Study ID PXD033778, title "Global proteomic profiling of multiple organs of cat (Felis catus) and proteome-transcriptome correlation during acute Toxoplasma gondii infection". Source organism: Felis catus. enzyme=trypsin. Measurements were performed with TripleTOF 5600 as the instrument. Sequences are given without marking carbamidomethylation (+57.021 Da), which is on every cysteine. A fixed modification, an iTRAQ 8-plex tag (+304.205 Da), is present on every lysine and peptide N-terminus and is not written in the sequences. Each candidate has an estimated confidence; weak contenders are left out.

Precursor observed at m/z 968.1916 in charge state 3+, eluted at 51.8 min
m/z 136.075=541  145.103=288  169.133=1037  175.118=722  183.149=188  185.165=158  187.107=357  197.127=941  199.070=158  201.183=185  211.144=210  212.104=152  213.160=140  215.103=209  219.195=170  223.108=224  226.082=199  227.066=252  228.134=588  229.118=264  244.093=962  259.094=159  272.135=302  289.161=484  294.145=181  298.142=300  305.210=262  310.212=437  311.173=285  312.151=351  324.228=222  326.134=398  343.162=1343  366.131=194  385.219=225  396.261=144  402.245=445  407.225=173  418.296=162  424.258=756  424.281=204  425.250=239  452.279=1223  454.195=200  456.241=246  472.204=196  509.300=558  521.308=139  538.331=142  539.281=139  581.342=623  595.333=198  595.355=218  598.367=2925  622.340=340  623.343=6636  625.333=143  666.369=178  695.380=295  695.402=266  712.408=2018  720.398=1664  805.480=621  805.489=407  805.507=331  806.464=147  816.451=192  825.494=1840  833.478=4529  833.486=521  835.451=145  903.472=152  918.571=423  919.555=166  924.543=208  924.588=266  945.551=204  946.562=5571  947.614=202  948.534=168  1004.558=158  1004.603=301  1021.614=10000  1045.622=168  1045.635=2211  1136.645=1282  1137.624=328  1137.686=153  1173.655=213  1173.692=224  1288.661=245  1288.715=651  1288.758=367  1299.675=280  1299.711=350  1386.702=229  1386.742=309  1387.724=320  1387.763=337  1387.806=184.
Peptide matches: {"FGNPLLVQDVESYDPVLNPVLNR": 0.99}
PTMs: only the fixed ones; Molecular formula: C125[13C]7H208N33[15N]O39; Monoisotopic mass: 2901.5543 Da; Explained intensity: 78%; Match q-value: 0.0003; Protein match: AAA+ ATPase domain-containing protein (DYNC1H1, A0ABI7XU61); Protein positions: 3629-3651; Organism: Felis catus; Observed mass: 2901.553 Da; Residues whose order the peaks leave open: P15-V16, P19-V20
Peak labels: 175.118 y1, 289.161 y2, 402.245 y3, 598.367 y5, 712.408 y6, 825.494 y7, 1021.614 y9, 1136.645 y10, 1299.711 y11, 1386.742 y12, 452.279 b1, 509.300 b2, 623.343 b3, 720.398 b4, 833.486 b5, 946.562 b6, 1045.635 b7, 1173.692 b8, 1288.715 b9, 1387.806 b10, 272.135 y2-NH3, 385.219 y3-NH3, 581.342 y5-NH3, 695.380 y6-NH3, 1004.603 y9-NH3, 816.451 b5-NH3, 424.281 a1, 595.355 a3, 805.489 a5, 918.571 a6, 169.133 internal PV-CO, 183.149 internal PL-CO, 185.165 internal LV-CO, 187.107 internal DV-CO, 197.127 internal PV, 211.144 internal PL, 212.104 internal NP, 213.160 internal LV, 215.103 internal DV, 228.134 internal VQ, 229.118 internal VE, 244.093 internal QD, 310.212 internal PVL, 311.173 internal NPV, 324.228 internal PLL, 343.162 internal VQD, 366.131 internal SYD, 424.258 internal PVLN, 456.241 internal LVQD, 472.204 internal QDVE, 521.308 internal PVLNP, 136.075 Y immonium, 305.210 cleaved tag